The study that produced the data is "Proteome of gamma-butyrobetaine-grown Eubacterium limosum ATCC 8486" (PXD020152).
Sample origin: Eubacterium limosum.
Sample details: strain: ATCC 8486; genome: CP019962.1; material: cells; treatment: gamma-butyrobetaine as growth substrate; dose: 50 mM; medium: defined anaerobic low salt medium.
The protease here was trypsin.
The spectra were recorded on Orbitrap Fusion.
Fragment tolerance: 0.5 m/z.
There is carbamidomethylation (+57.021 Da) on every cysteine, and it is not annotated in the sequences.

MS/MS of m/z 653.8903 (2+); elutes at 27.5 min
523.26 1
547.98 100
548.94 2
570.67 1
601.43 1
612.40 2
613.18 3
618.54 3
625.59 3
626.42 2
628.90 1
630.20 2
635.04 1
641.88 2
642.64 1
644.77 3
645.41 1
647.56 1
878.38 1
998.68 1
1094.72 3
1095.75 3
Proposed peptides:
#1 VIPPGSLVVGSPGK - toss-up, 60%
#2 something else - toss-up, 40%
Neutral mass: 1305.766 Da
Marked peaks: {"547.98": "y12²⁺", "644.77": "parent-H2O²⁺", "1094.72": "y12"}